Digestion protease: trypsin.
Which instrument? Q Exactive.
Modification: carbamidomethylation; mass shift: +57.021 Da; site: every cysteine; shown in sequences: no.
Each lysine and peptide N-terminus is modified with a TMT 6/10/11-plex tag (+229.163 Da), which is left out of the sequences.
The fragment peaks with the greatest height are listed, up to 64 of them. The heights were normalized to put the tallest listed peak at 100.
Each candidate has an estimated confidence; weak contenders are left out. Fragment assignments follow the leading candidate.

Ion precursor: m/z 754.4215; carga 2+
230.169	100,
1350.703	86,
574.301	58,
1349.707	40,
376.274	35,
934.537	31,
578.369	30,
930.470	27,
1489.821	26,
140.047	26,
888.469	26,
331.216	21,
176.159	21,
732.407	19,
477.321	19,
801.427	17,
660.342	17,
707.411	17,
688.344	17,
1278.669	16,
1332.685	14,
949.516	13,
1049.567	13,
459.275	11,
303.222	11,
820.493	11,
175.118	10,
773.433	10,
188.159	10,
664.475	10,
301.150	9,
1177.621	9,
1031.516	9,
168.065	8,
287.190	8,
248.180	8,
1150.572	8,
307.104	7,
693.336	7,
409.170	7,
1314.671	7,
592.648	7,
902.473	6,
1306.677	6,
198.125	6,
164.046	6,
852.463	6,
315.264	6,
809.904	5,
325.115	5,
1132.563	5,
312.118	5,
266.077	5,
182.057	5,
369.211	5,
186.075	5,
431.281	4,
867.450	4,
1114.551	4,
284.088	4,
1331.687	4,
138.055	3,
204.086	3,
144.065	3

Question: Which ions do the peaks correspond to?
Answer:
intact tag	230.169
b3	574.301
y1	376.274
y6	934.537
y3	578.369
b6	930.470
b1	331.216
y2	477.321
b5	801.427
y4	707.411
b4	688.344
y7	1049.567
b2	459.275
a1	303.222
y5	820.493
a5	773.433
y8	1177.621
b7	1031.516
a6	902.473
b8	1132.563
a2	431.281
b8-H2O	1114.551

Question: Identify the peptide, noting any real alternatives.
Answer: TQDNLETTK
P(correct): 0.99

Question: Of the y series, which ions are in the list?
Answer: y1, y2, y3, y4, y5, y6, y7 and y8.

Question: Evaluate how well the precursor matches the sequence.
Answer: Expected m/z 754.4220; deviation -0.7 ppm.

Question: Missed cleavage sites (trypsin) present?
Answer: No.